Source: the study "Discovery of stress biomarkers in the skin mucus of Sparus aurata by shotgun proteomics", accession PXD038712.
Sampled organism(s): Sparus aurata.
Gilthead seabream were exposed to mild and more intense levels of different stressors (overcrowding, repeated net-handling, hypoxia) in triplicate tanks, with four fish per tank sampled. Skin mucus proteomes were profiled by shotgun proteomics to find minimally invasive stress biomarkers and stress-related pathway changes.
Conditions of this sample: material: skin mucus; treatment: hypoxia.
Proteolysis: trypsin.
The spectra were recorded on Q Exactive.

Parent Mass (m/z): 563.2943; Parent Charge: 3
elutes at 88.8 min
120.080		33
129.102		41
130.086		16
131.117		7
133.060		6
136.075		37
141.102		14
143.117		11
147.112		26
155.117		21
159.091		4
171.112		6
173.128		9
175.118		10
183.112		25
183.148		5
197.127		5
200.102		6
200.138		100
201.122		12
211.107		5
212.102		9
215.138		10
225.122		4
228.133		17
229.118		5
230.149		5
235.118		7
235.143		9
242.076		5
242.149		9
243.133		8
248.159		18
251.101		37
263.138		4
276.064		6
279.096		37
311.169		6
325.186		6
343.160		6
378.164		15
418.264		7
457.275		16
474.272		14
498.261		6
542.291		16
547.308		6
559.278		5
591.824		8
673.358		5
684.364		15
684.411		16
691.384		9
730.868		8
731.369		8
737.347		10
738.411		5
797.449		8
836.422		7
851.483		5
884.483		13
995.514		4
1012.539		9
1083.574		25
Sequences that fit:
- NIDYVAQSIHEAVTK 0.99
Mods: none
Chemical formula: C74H118N20O25
Explained intensity: 65%
Protein match: Aspartate aminotransferase (GOT1, A0A671WT87)
Protein positions: 398-412
Organism: Sparus aurata
Neutral mass: 1686.861 Da
Residues whose order the peaks leave open: N1-I2, A12-V13
Peak labels:
120.080		33 [?]
129.102		41 [y1-H2O]
130.086		16 [y1-NH3]
131.117		7 [?]
133.060		6 [?]
136.075		37 [imm. Y]
141.102		14 [?]
143.117		11 [internal VA-CO]
147.112		26 [y1]
155.117		21 [?]
159.091		4 [?]
171.112		6 [internal VA]
173.128		9 [?]
175.118		10 [?]
183.112		25 [?]
183.148		5 [?]
197.127		5 [?]
200.102		6 [internal AQ]
200.138		100 [a2]
201.122		12 [y4-NH3²⁺]
211.107		5 [b2-NH3]
212.102		9 [?]
215.138		10 [?]
225.122		4 [?]
228.133		17 [b2]
229.118		5 [internal ID]
230.149		5 [y2-H2O]
235.118		7 [?]
235.143		9 [internal YV-CO]
242.076		5 [?]
242.149		9 [?]
243.133		8 [?]
248.159		18 [y2]
251.101		37 [internal DY-CO]
263.138		4 [internal YV]
276.064		6 [?]
279.096		37 [internal DY]
311.169		6 [?]
325.186		6 [?]
343.160		6 [b3]
378.164		15 [internal DYV]
418.264		7 [y4]
457.275		16 [?]
474.272		14 [?]
498.261		6 [y9-NH3²⁺]
542.291		16 [y10²⁺]
547.308		6 [y5]
559.278		5 [?]
591.824		8 [y11²⁺]
673.358		5 [y12²⁺]
684.364		15 [y6]
684.411		16 [?]
691.384		9 [?]
730.868		8 [y13²⁺]
731.369		8 [y13²⁺ 13C]
737.347		10 [?]
738.411		5 [?]
797.449		8 [y7]
836.422		7 [?]
851.483		5 [?]
884.483		13 [y8]
995.514		4 [y9-NH3]
1012.539		9 [y9]
1083.574		25 [y10]